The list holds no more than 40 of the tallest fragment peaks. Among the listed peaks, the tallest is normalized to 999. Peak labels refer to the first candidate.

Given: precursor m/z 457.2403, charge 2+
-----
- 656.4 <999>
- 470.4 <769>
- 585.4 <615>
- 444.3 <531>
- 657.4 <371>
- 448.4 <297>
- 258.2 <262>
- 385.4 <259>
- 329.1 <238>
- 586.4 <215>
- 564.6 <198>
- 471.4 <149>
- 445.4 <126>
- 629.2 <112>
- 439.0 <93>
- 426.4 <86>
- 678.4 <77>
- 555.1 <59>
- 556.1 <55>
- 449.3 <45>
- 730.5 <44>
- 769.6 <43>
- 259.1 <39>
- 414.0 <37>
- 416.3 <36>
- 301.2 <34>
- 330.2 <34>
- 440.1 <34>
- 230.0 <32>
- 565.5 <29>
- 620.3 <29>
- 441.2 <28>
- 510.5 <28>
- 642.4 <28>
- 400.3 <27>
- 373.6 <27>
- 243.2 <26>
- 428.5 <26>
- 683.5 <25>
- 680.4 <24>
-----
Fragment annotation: 470.4 is y4 | 585.4 is y5 +D | 656.4 is y6 +A | 769.6 is y7 +I | 385.4 is y7 2+ | 414.0 is y8 2+ +G | 258.2 is b3 +SGI | 329.1 is b4 +A | 444.3 is b5 +D | 642.4 is b7 +PT | 426.4 is b5-H2O | 301.2 is a4 | 416.3 is a5 | 448.4 is precursor-H2O 2+ | 445.4 is b5 iso1 | 471.4 is y4 iso1 | 586.4 is y5 iso1 | 657.4 is y6 iso1
Potential peptides:
1. SGIADPTPR (0.99)
Modified residues: none
Calculated monoisotopic mass: 912.4665 Da
Explained intensity: 82%
Cleavages seen: 6 of 8

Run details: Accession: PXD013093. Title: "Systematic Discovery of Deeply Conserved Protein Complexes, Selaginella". The analysed material came from Selaginella moellendorffii. Sample details: run type: fraction series; material: green tissue; extract: native protein extract, size exclusion chromatography; fraction: SEC fraction 40. Digest: trypsin. The measurements were made on Orbitrap Fusion Lumos. Fragment tolerance: 0.5 m/z.